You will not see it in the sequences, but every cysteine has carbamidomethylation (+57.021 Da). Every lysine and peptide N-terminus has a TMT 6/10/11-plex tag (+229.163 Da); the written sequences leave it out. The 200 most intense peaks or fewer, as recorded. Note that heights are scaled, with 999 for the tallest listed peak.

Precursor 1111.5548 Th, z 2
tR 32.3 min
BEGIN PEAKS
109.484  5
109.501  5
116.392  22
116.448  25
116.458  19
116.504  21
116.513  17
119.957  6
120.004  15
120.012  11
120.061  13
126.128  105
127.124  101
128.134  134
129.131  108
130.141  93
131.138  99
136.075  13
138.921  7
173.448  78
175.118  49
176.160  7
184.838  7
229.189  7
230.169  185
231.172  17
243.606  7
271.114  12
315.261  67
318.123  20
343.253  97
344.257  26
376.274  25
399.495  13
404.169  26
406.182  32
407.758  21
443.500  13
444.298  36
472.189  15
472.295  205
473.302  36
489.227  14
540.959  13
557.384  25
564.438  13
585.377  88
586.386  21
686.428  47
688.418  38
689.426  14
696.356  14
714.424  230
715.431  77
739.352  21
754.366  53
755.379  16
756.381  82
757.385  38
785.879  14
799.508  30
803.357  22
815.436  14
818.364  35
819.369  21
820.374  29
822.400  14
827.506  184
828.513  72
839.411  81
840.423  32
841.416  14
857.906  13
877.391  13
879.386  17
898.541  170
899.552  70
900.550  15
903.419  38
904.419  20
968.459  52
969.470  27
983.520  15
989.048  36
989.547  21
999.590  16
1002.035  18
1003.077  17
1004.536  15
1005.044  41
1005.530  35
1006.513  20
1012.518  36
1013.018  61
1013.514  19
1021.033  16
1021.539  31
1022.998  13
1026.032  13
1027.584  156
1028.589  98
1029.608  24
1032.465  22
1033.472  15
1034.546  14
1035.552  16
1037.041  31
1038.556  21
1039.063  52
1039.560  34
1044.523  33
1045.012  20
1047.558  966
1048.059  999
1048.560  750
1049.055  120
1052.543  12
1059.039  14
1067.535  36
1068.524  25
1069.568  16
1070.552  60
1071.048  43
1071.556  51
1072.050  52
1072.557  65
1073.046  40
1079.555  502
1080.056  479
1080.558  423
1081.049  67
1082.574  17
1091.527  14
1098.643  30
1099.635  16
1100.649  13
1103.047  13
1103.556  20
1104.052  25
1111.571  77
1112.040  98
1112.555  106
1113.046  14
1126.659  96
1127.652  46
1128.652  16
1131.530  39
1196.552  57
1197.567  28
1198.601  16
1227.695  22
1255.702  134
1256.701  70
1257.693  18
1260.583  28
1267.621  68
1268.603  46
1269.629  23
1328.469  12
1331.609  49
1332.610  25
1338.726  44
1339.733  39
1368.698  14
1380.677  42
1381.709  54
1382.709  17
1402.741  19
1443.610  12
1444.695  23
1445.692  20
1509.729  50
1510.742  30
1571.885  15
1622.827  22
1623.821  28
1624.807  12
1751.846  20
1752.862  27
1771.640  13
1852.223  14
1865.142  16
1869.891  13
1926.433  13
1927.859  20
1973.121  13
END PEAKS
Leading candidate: LELELAEVEM[Oxidation]PGLM[Oxidation]ACR [0.98]
Mods: oxidation on M10 and oxidation on M14; Monoisotopic mass: 2221.0996 Da; Error: -2.0 ppm; Share of listed intensity explained: 45%; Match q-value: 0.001; Order not fixed by the main ion series: P11-M14, A15-C16
Peak annotations: parent-CH4SO 2+ = 1079.56, parent-CH4SO 2+ isotope = 1080.06, parent-CH4SO 2+ 2nd isotope = 1080.56, b4 = 714.42, b2 = 472.30, cleaved tag = 230.17, b5 = 827.51, b6 = 898.54, b7 = 1027.58, reporter = 128.13, b9 = 1255.70, reporter = 129.13, reporter = 126.13, reporter = 127.12, reporter = 131.14, b7 isotope = 1028.59, b1 = 343.25, b8 = 1126.66, reporter = 130.14, b3 = 585.38, y7-CH4SO = 756.38, b4 isotope = 715.43, b5 isotope = 828.51, b6 isotope = 899.55, b9 isotope = 1256.70, a1 = 315.26, y1 = 175.12, y12-CH4SO = 1331.61, a4 = 686.43, b8 isotope = 1127.65, b10-CH4SO = 1338.73, y10-CH4SO = 1131.53, b10-CH4SO isotope = 1339.73, y7-CH4SO isotope = 757.39, y8-CH4SO = 903.42, a2 = 444.30, b2 isotope = 473.30, y3 = 406.18, a5 = 799.51, y7 = 820.37, b1 isotope = 344.26, parent-NH3 2+ 2nd isotope = 1104.05, y12-CH4SO isotope = 1332.61, a3 = 557.38, y13-CH4SO = 1444.70, a9 = 1227.70, y7-NH3 = 803.36, b3 isotope = 586.39, y8-CH4SO isotope = 904.42, y2-NH3 = 318.12, y13-CH4SO isotope = 1445.69, parent-NH3 2+ isotope = 1103.56, b10 = 1402.74, cleaved tag isotope = 231.17, a7 = 999.59, b8 2nd isotope = 1128.65, b6 2nd isotope = 900.55, parent-NH3 2+ = 1103.05

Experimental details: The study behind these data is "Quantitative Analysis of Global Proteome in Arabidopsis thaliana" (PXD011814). The sample material stems from Arabidopsis thaliana. The sample: material: seedling. Proteins were digested with trypsin. For these measurements the instrument was Q Exactive and fragmentation was done by HCD.